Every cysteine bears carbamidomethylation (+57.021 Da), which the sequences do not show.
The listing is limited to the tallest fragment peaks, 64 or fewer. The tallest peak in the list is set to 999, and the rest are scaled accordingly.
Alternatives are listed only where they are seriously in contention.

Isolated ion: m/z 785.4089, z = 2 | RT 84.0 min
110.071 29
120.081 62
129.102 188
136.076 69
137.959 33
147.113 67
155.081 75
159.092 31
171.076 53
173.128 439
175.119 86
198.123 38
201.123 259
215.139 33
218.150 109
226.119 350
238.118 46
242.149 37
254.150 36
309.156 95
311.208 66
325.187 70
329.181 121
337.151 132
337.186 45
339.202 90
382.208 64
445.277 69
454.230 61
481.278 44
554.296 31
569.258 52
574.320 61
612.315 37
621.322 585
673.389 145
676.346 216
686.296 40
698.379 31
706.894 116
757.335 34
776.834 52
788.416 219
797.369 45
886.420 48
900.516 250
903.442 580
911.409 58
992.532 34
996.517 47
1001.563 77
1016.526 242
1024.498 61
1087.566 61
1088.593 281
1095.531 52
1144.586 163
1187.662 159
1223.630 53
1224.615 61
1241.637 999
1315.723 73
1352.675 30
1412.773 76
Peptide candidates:
  SLQPGALDDVENLAK | 0.99
Modifications: none
Calculated monoisotopic mass: 1568.8046 Da
Precursor mass error: -0.9 ppm
Intensity explained: 69%
Cleavages seen: 12 of 14
Taxon: Homo sapiens
Termini: one end was not made by the enzyme
Residues the ladder does not order: S1-L2, N12-L13
Fragment annotation: [(147.113, "y1"), (218.150, "y2"), (445.277, "y4"), (574.320, "y5"), (673.389, "y6"), (788.416, "y7"), (903.442, "y8"), (1016.526, "y9"), (1087.566, "y10"), (1144.586, "y11"), (1241.637, "y12"), (621.322, "y12^2"), (201.123, "b2"), (329.181, "b3"), (554.296, "b6"), (1352.675, "b13"), (129.102, "y1-H2O"), (886.420, "y8-NH3"), (1223.630, "y12-H2O"), (1224.615, "y12-NH3"), (612.315, "y12-H2O^2"), (676.346, "y13-H2O^2"), (173.128, "a2"), (155.081, "int(PG)"), (198.123, "int(QP-CO)"), (226.119, "int(QP)"), (242.149, "int(LQ)"), (339.202, "int(LQP)"), (454.230, "int(PGALD)"), (569.258, "int(PGALDD)")]

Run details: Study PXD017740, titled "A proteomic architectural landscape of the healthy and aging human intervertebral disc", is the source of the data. Species: Homo sapiens. Sample conditions: material: intervertebral disc; extract: 4M guanidine hydrochloride extract, tryptic peptides; fraction: high pH reversed-phase fraction 2. Proteolysis: trypsin. Instrument: Orbitrap Fusion Lumos; fragmentation: HCD.